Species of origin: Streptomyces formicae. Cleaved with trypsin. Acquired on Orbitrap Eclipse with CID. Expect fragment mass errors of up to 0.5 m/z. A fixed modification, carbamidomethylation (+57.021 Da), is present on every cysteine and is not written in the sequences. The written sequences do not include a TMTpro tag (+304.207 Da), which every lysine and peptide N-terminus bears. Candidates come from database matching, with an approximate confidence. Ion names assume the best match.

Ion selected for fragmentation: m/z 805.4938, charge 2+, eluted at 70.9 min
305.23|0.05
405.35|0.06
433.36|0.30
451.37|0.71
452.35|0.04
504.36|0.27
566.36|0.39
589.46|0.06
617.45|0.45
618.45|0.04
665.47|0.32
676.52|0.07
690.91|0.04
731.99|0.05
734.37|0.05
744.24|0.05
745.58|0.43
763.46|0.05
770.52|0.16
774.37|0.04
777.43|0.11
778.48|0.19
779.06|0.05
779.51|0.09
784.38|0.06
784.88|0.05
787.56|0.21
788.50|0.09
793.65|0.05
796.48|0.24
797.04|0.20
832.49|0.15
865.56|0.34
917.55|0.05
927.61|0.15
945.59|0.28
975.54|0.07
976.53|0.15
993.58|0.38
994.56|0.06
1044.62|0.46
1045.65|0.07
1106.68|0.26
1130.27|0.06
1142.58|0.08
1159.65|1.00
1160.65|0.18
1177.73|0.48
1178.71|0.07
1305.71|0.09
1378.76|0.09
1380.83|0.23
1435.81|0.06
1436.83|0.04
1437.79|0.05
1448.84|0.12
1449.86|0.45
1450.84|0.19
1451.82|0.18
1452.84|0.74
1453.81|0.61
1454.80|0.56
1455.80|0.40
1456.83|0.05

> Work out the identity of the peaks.
mz,ion
405.35,a1
451.37,y1
452.35,y1 M+1
504.36,b2
566.36,y2
589.46,a3
617.45,b3
618.45,b3 M+1
665.47,y3
745.58,b4
778.48,y4
796.48,p-18^2+
832.49,b5
865.56,y5
917.55,a6
927.61,b6-18
945.59,b6
975.54,y6-18
976.53,y6-17
993.58,y6
994.56,y6 M+1
1044.62,b7
1045.65,b7 M+1
1106.68,y7
1142.58,b8-17
1159.65,b8
1177.73,y8
1178.71,y8 M+1

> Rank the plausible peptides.
QAIQSLVDK
P(correct): 99%

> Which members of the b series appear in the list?
b2, b3, b4, b5, b6, b7 and b8.